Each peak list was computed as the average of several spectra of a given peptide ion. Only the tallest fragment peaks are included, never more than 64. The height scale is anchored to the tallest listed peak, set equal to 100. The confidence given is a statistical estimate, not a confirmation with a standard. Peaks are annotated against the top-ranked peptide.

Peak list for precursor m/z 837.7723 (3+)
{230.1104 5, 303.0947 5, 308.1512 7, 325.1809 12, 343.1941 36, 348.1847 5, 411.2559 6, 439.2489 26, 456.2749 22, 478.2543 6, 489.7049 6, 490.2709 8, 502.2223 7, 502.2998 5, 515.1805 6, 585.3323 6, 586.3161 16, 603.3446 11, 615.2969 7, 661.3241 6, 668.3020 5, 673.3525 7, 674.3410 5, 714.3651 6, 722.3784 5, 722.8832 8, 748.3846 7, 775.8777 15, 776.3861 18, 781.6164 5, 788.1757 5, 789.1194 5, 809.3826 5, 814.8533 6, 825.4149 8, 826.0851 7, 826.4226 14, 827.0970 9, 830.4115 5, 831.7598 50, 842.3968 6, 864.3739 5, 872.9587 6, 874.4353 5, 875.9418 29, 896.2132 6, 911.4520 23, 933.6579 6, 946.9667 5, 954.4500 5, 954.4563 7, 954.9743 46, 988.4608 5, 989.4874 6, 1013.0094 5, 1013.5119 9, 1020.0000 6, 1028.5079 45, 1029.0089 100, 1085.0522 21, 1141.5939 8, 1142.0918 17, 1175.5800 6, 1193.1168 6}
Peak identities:
m/z 1029.01: y18++ 13C
m/z 831.76: parent-H2O+++
m/z 954.97: y17++
m/z 1028.51: y18++
m/z 343.19: b3
m/z 875.94: y15++
m/z 439.25: b4-NH3
m/z 911.45: y16++
m/z 456.27: b4
m/z 1085.05: y19++
m/z 776.39: y13++ 13C
m/z 1142.09: y20++ 13C
m/z 586.32: b5-NH3
m/z 775.88: y13++
m/z 325.18: b3-H2O
m/z 603.34: b5
m/z 825.41: y14++
m/z 1141.59: y20++
m/z 490.27: y4
m/z 673.35: b6-NH3
m/z 1020.00: y18-NH3++
m/z 478.25: y8++
m/z 585.33: b5-H2O
m/z 714.37: y6
m/z 230.11: b2
m/z 348.18: int(LFS)
Assignment: QTLLFSATVSEEIHQISHLAMR - high
Modified residues: none
Chemical formula: C110H179N31O34S
Monoisotopic mass: 2510.2951 Da
Backbone bonds with an ion: 11 of 21

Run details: Sampled organism(s): Zea mays. Fragmentation used: CID.